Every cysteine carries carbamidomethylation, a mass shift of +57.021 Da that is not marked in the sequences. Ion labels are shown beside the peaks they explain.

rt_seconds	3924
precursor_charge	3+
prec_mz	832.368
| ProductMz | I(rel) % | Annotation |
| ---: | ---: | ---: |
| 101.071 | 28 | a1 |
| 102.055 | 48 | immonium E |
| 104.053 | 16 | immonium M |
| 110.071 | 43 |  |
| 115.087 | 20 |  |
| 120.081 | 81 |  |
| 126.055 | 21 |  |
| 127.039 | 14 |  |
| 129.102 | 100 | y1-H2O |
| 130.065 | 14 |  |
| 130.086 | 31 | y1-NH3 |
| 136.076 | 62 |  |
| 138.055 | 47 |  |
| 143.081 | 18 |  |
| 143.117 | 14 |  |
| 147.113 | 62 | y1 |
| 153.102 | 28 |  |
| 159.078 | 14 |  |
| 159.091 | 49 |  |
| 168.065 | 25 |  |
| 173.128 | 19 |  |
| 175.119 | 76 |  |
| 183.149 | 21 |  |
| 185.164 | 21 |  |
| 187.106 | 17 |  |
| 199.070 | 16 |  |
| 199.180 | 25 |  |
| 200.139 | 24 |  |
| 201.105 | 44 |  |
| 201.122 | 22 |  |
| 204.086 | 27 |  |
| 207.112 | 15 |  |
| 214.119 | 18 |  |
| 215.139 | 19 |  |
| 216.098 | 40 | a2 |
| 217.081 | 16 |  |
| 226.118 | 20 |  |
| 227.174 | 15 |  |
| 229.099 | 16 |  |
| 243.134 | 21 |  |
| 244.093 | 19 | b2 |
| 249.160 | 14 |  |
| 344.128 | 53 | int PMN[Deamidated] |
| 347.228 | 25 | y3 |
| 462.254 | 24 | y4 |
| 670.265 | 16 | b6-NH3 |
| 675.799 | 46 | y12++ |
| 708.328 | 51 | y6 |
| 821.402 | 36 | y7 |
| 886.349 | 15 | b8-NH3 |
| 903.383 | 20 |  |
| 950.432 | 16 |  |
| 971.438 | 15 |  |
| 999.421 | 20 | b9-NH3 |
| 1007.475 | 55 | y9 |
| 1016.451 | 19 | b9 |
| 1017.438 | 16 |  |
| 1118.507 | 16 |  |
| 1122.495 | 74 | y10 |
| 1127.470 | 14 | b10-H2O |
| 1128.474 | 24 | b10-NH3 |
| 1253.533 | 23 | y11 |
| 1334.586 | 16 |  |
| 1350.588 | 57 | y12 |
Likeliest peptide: QDGEKESELEPMN[Deamidated]GEIMDDSLK 99%
Chemical formula: C101H163N25O44S2; Intensity explained: 47%; Cleavages seen: 11 of 21; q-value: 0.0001; Protein: Soluble lamin-associated protein of 75 kDa (FAM169A, Q9Y6X4); Organism: Homo sapiens; Neutral mass: 2494.082 Da; Stretches of unproven order: Q1-D2, G3-L9, G14-E15, M17-D18, S20-L21

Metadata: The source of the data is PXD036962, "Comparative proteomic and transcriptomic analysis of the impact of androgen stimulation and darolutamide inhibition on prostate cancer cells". This sample is of Homo sapiens origin. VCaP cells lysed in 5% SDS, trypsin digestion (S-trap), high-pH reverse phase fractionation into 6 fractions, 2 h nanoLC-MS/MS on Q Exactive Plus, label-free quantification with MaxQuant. Experimental condition: strain: VCaP; material: prostate cancer cell line. Protease used: trypsin. Precursors were fragmented using HCD; instrument: Q Exactive Plus.